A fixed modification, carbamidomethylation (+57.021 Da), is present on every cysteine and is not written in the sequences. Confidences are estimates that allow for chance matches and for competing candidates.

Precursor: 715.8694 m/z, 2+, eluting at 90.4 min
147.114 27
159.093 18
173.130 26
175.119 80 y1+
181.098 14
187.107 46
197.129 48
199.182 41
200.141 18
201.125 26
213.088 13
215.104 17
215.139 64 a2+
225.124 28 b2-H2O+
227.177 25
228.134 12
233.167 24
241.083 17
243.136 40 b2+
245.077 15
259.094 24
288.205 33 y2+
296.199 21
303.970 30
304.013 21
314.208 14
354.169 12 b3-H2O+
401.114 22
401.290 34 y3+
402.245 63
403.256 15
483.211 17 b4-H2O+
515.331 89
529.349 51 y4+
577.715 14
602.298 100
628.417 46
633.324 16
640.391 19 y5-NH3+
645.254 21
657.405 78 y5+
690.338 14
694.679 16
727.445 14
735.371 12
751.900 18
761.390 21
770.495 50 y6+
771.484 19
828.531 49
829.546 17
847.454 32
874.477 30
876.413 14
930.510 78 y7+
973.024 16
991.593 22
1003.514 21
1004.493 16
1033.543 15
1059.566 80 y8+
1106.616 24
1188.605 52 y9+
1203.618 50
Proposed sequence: ELEECLQQLLR (99%)
Molecular formula: C60H103N17O21S; Theoretical neutral mass: 1429.7235 Da; Bond coverage: 9 of 10; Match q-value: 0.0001; Source protein: Nesprin-2 (SYNE2, F1MF78); Location: 1943-1953; Taxon: Bos taurus; Residues the ladder does not order: E1-L2

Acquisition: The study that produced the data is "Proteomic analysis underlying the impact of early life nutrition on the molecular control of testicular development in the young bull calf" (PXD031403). Sample source (organism): Bos taurus. Conditions of this sample: material: testes parenchyma. enzyme=trypsin. MS/MS on Q Exactive, fragmentation by HCD.